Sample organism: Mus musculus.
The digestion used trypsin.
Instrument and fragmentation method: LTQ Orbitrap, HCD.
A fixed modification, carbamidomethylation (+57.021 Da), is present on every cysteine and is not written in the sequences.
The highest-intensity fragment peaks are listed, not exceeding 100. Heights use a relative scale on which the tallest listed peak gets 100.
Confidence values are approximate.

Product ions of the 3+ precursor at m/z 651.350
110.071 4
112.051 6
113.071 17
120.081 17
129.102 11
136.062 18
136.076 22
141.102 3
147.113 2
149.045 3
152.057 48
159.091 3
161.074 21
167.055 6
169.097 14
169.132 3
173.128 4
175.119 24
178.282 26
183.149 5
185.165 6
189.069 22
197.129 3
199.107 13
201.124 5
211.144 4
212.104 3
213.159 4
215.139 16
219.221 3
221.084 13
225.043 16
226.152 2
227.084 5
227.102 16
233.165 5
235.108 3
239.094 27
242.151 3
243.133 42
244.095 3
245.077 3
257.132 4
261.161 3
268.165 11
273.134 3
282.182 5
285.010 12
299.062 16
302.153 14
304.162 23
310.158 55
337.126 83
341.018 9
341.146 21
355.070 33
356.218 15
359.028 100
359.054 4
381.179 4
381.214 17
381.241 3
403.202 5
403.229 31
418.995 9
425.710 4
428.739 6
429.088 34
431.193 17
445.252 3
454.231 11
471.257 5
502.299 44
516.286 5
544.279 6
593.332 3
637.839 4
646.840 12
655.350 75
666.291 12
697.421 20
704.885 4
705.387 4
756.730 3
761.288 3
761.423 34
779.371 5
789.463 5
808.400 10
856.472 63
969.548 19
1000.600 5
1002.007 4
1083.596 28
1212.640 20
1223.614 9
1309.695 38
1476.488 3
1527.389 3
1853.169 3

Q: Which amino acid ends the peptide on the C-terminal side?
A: R (arginine).

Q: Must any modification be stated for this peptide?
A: Yes, this peptide carries biotinylation on K11.

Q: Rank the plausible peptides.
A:
1. GMLEIVPENIK(+226.08)VVER (very likely, 90%)

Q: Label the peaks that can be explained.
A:
ion	m/z
a2	161.074
y1	175.119
b2	189.069
b3	302.153
y2	304.162
internal PEN	341.146
internal LEI	356.218
a4	403.202
y3	403.229
y5++	428.739
b4	431.193
internal PENI	454.231
y4	502.299
a5	516.286
b5	544.279
y9-NH3++	646.840
y9++	655.350
y10++	704.885
y10++ iso1	705.387
y11++	761.423
internal PENIK(+226.08)	808.400
y5	856.472
y6	969.548
y7	1083.596
y8	1212.640
y9	1309.695

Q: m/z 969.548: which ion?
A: The ion y6 accounts for m/z 969.548: the last 6 residues (IKVVER), charge 1+.

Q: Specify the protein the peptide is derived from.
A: Nuclear receptor corepressor 1 (Ncor1, Q60974), residues 1427 to 1441.

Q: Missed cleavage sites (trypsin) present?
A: Missed sites: 0.